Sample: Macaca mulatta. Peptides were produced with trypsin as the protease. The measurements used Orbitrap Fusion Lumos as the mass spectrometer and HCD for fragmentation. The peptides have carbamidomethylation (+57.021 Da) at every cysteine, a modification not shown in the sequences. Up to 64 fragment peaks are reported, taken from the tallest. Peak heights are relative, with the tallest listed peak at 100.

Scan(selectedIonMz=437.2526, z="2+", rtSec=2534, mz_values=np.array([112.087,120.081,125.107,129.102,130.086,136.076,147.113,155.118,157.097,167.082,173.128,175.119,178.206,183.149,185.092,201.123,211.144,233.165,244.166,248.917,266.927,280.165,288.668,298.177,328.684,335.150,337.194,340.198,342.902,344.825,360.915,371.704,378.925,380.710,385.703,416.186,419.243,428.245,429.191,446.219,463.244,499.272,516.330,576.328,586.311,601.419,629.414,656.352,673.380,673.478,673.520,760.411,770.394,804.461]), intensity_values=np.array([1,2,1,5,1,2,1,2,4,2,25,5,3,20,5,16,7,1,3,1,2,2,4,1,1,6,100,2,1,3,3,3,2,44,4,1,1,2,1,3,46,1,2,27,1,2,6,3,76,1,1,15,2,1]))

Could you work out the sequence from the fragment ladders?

For the precursor at m/z 437.2526 in charge state 2+, the neutral mass is 872.491 Da.

y series, read from the C-terminus, beginning at water plus a proton (19.018):
y1 175.119: +156.101 = R
y2 335.150: +160.031 = C(+57.02)
y3 463.244: +128.094 = K
y4 576.328: +113.084 = L/I
y5 673.380: +97.052 = P
y6 760.411: +87.031 = S
Mass difference, last y ion to MH+: 113.09 = L/I

Reading from the N-terminal end, the b series starts at a proton (1.007):
b2 201.123: +200.116 = a gap (could be L/I + S, or T + V, in either order)
b3 298.177: +97.054 = P

Peptide: ISPIKCR | calculated mass: 872.490 Da. Caveat: nothing in these steps tells L from I.

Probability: 99%
Peak identities:
112.087,imm. R-NH3
157.097,internal SP-CO
167.082,internal SP-H2O
173.128,a2
175.119,y1
183.149,internal PI-CO
185.092,internal SP
201.123,b2
211.144,internal PI
280.165,b3-H2O
288.668,y4++
298.177,b3
328.684,y5-NH3++
335.150,y2
337.194,y5++
371.704,y6-H2O++
380.710,y6++
428.245,prec-H2O++
446.219,y3-NH3
463.244,y3
499.272,internal PIKC
576.328,y4
656.352,y5-NH3
673.380,y5
760.411,y6